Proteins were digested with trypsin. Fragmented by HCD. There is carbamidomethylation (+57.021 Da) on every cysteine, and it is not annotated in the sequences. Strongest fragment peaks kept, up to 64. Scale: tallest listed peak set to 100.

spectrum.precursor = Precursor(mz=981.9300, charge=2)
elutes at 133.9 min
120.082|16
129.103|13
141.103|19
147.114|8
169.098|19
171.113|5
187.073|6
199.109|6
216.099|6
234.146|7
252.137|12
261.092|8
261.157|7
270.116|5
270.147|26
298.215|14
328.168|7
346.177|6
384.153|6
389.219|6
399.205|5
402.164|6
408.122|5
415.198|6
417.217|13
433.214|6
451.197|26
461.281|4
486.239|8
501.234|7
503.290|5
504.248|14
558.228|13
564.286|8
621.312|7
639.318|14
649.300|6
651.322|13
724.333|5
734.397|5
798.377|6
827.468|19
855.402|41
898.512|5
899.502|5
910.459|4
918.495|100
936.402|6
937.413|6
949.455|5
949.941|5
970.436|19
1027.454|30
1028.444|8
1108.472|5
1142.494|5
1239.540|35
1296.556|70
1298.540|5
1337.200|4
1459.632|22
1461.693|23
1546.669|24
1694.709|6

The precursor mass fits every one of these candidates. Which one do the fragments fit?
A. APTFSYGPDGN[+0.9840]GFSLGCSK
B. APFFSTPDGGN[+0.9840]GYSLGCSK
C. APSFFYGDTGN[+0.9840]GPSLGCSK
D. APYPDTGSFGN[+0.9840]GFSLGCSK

Option A: APTFSYGPDGN[+0.9840]GFSLGCSK. Counting the matched b and y ions gives 21 for A, 6 for B, 6 for C and 12 for D.

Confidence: very strong
Identified fragments: imm F 120.082; y1-H2O 129.103; a2 141.103; y1 147.114; b2 169.098; internal LG 171.113; internal PT 199.109; y2 234.146; b3-H2O 252.137; b3 270.147; internal PTF-H2O 328.168; internal PTF 346.177; a4 389.219; b4-H2O 399.205; b4 417.217; internal PTFS 433.214; y4 451.197; b5-H2O 486.239; b5 504.248; y5 564.286; b6-H2O 649.300; y6 651.322; b7 724.333; y7 798.377; y8 855.402; b9 936.402; y18-H2O^2 937.413; y9 970.436; y10 1027.454; b11 1108.472; y11 1142.494; y12 1239.540; y13 1296.556; y14 1459.632; y15 1546.669